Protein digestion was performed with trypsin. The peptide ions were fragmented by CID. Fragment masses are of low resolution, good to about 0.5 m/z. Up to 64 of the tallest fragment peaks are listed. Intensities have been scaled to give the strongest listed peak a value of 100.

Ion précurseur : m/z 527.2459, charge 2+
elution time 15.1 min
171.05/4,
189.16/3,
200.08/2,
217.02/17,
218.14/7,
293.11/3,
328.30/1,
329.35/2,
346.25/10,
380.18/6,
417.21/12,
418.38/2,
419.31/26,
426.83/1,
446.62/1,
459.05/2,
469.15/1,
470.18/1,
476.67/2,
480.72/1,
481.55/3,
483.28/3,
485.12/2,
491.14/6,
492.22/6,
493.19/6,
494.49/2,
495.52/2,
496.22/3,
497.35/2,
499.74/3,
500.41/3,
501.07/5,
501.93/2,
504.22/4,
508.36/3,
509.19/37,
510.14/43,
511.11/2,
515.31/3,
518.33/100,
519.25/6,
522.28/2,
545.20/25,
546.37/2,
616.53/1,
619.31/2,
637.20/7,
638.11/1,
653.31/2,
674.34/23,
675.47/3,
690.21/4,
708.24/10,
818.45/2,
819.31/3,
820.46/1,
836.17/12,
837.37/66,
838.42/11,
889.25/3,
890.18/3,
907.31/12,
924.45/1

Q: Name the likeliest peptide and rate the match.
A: TDYEQAQAK
Assignment confidence: 99%

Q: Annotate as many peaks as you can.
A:
  218.14 y2
  346.25 y3
  417.21 y4
  545.20 y5
  674.34 y6
  837.37 y7
  419.31 y7^2
  476.67 y8^2
  217.02 b2
  380.18 b3
  509.19 b4
  637.20 b5
  708.24 b6
  836.17 b7
  907.31 b8
  491.14 b4-H2O
  690.21 b6-H2O
  889.25 b8-H2O
  189.16 a2
  518.33 precursor-H2O^2
  418.38 y4+i
  546.37 y5+i
  638.11 b5+i
  675.47 y6+i
  838.42 y7+i